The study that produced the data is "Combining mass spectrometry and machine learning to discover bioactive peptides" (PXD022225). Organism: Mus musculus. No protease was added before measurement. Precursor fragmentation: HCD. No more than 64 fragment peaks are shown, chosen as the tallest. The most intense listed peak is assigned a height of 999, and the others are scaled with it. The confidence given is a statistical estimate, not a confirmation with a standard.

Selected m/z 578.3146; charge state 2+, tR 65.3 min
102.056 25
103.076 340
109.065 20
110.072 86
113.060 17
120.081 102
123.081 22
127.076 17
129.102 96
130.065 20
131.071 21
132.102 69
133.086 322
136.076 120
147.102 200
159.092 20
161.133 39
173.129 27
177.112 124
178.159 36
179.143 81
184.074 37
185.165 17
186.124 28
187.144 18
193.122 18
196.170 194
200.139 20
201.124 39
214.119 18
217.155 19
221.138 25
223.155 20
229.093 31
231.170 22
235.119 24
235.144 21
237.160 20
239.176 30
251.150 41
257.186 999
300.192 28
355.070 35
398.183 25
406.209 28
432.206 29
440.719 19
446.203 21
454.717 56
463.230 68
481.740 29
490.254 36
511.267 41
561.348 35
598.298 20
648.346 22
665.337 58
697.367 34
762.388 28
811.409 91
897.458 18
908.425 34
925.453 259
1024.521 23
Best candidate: YPHISVNNVL 0.99
Elemental formula: C53H82N14O15 | Calculated monoisotopic mass: 1154.6084 Da | Intensity explained: 23% | Bonds covered: 7 of 9 | Precursor neutral mass: 1154.615 Da | Order not fixed by the main ion series: Y1-H3
Interpreted peaks:
102.056 25 ?
103.076 340 ?
109.065 20 ?
110.072 86 H immonium
113.060 17 ?
120.081 102 ?
123.081 22 ?
127.076 17 ?
129.102 96 ?
130.065 20 ?
131.071 21 ?
132.102 69 y1
133.086 322 ?
136.076 120 Y immonium
147.102 200 ?
159.092 20 ?
161.133 39 ?
173.129 27 ?
177.112 124 ?
178.159 36 ?
179.143 81 ?
184.074 37 ?
185.165 17 ?
186.124 28 ?
187.144 18 ?
193.122 18 ?
196.170 194 ?
200.139 20 ?
201.124 39 ?
214.119 18 ?
217.155 19 ?
221.138 25 ?
223.155 20 ?
229.093 31 ?
231.170 22 y2
235.119 24 ?
235.144 21 ?
237.160 20 ?
239.176 30 ?
251.150 41 ?
257.186 999 ?
300.192 28 internal ISV
355.070 35 ?
398.183 25 b3
406.209 28 b7^2
432.206 29 ?
440.719 19 ?
446.203 21 ?
454.717 56 b8-NH3^2
463.230 68 b8^2
481.740 29 ?
490.254 36 ?
511.267 41 b4
561.348 35 ?
598.298 20 b5
648.346 22 internal PHISVN
665.337 58 ?
697.367 34 b6
762.388 28 ?
811.409 91 b7
897.458 18 a8
908.425 34 b8-NH3
925.453 259 b8
1024.521 23 b9